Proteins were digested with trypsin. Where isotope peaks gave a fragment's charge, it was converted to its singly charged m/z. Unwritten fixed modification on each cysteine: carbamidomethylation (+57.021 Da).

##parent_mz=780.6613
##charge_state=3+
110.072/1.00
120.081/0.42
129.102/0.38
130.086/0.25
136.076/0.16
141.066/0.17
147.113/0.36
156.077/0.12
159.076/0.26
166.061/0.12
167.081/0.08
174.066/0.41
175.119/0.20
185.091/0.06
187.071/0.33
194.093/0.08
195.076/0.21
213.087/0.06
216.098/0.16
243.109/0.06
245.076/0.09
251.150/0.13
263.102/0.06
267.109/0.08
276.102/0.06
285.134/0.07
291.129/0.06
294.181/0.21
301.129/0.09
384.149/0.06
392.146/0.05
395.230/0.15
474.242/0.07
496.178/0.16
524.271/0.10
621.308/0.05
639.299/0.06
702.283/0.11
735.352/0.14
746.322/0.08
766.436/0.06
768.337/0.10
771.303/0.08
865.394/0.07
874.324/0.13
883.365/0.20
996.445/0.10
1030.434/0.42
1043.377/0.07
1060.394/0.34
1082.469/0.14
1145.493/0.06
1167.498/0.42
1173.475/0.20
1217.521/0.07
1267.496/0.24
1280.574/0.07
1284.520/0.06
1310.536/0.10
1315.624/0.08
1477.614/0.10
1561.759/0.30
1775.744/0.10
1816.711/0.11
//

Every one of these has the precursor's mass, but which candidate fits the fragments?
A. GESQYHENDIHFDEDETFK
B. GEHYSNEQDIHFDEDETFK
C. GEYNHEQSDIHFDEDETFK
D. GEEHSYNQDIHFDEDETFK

The peptide is GESQYHENDIHFDEDETFK (A).

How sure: confident
Fragment assignments:
immonium H: 110.072
immonium F: 120.081
y1-H2O: 129.102
y1-NH3: 130.086
immonium Y: 136.076
y1: 147.113
a2: 159.076
b2: 187.071
int(SQ): 216.098
int(DE): 245.076
int(IH): 251.150
int(FD): 263.102
int(HE): 267.109
int(HF): 285.134
y2: 294.181
int(YH): 301.129
b4-H2O: 384.149
int(FDE): 392.146
y3: 395.230
int(HEND): 496.178
y4: 524.271
y5: 639.299
b6: 702.283
y12-H2O^2+: 746.322
y6: 768.337
y7: 883.365
y8: 1030.434
b9-NH3: 1043.377
b9: 1060.394
y9: 1167.498
b10: 1173.475
y10: 1280.574
b11: 1310.536
y14: 1775.744
b15: 1816.711